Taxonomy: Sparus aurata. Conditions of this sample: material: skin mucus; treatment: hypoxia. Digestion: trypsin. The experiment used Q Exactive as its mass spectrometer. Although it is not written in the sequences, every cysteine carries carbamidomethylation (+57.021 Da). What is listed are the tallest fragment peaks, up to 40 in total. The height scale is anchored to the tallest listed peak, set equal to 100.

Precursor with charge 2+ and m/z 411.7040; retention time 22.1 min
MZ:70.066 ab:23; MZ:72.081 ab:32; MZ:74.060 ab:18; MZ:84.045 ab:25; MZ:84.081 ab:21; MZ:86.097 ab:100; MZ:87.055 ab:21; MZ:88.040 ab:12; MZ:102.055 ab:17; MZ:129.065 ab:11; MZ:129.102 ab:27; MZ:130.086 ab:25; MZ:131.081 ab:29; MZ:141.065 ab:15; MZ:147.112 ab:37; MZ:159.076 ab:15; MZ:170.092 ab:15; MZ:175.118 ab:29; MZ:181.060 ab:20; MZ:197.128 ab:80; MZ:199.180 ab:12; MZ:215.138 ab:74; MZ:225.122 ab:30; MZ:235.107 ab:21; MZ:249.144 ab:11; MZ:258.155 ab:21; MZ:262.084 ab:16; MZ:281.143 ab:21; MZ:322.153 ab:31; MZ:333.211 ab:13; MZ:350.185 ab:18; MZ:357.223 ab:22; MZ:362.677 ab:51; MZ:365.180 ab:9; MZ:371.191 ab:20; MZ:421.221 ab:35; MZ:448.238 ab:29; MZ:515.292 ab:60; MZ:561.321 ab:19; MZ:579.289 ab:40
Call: NM[Oxidation]LDSVK
Estimated confidence: 0.99
Modifications: oxidation on M2; Monoisotopic mass: 821.3953 Da; Precursor mass error: -2.3 ppm; Matched intensity: 31%; From protein: Tubulin-specific chaperone A (TBCA, A0A671V0R4); Position in protein: 99-105; Species: Sparus aurata; Measured neutral mass: 821.393 Da
Peak labels:
immonium V 72.081
immonium K-NH3 84.081
immonium L/I 86.097
a1 87.055
immonium D 88.040
y1-H2O 129.102
y1-NH3 130.086
y1 147.112
b2 262.084
y3 333.211
y4 448.238
y5 561.321